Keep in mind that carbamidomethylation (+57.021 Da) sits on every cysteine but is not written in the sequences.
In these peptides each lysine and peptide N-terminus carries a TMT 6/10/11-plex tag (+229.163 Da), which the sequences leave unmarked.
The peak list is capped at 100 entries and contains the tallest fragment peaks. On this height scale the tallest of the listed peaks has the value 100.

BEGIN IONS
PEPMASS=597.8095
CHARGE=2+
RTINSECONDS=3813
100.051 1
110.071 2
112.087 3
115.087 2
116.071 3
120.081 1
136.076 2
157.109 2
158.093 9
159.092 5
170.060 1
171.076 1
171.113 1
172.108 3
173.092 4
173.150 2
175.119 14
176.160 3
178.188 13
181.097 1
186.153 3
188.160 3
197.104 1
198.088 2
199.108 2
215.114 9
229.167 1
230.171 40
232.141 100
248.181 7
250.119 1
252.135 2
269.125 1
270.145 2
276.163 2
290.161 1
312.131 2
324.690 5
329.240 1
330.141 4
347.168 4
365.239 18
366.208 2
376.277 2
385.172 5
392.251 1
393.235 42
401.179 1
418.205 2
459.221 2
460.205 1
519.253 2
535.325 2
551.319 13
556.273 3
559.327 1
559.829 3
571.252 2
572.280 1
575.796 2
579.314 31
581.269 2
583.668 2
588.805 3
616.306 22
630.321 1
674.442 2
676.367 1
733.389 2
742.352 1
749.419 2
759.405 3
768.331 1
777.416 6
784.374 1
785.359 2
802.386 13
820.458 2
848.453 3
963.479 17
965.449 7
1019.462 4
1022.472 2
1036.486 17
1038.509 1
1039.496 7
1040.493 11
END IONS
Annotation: y1 175.119 | y2 232.141 | y3 347.168 | y4 418.205 | y5 519.253 | y6 616.306 | y7 802.386 | b1 393.235 | b2 579.314 | b3 676.367 | b4 777.416 | b5 848.453 | b6 963.479 | y1-H2O 157.109 | y1-NH3 158.093 | y2-NH3 215.114 | y3-NH3 330.141 | y4-NH3 401.179 | y7-H2O 784.374 | y7-NH3 785.359 | b4-H2O 759.405 | a1 365.239 | a2 551.319 | a4 749.419 | a5 820.458 | parent-H2O^2+ 588.805 | int PT-CO 171.113 | int TA 173.092 | int PT-H2O 181.097 | int PT 199.108 | int PTA-H2O 252.135 | int PTA 270.145 | int PTAD 385.172 | Imm-R-NH3 112.087 | Imm-Y 136.076 | Imm-W 159.092 | tag ion 230.171
Candidates, best first:
#1 YWPTADGR, 0.99
Modifications: only the fixed ones | Calculated monoisotopic mass: 1193.6032 Da | Precursor error: +1.0 ppm | Share of listed intensity explained: 73% | Cleavages seen: 7 of 7 | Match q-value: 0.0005 | From protein: Spermine synthase (SMS, P52788) | Protein positions: 123-130 | Protein's organism: Homo sapiens | Precursor neutral mass: 1193.604 Da | Order not fixed by the main ion series: none

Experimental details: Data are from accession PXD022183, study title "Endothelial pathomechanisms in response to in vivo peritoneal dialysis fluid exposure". Organism(s): Homo sapiens. Protease used: trypsin. Fragmentation was carried out by HCD, with Q Exactive as the instrument.